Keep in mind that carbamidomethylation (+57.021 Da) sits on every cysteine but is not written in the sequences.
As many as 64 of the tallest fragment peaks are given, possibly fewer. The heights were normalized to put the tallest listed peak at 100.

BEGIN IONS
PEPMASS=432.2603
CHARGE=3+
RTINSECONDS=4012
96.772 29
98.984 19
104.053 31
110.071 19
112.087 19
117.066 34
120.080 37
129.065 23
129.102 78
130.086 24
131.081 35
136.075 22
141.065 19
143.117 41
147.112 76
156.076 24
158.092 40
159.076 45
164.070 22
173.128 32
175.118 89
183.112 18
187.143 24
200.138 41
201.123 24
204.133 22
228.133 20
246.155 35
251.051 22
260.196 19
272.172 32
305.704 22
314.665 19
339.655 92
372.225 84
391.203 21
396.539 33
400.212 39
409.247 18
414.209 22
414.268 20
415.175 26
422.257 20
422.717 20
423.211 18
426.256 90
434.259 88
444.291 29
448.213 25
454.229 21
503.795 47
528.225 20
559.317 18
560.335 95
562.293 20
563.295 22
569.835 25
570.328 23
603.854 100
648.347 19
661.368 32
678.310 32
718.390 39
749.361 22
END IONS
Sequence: ASLRPIAGTRPR 90%
Modified residues: none | Elemental formula: C55H99N21O15 | Monoisotopic mass: 1293.7630 Da | Error: -3.0 ppm | Intensity explained: 31% | Bond coverage: 4 of 11 | Precursor neutral mass: 1293.759 Da | Residues the ladder does not order: A1-S2, L3-T9
Peak annotations: imm(R-NH3) = 112.087 | a2 = 131.081 | b2-H2O = 141.065 | y1-NH3 = 158.092 | b2 = 159.076 | y1 = 175.118 | y2 = 272.172 | parent-H2O+++ = 426.256 | b9++ = 434.259 | b10-NH3++ = 503.795 | y10-NH3++ = 560.335 | y11-NH3++ = 603.854

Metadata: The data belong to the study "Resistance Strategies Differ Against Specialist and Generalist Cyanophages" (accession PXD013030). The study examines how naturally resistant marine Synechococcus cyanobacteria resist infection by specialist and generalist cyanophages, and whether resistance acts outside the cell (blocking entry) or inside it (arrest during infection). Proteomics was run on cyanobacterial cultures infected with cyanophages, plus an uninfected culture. Sample details: organism: Synechococcus; treatment: cyanophage infection. Protein digestion was performed with trypsin. These are HCD spectra acquired on Q Exactive.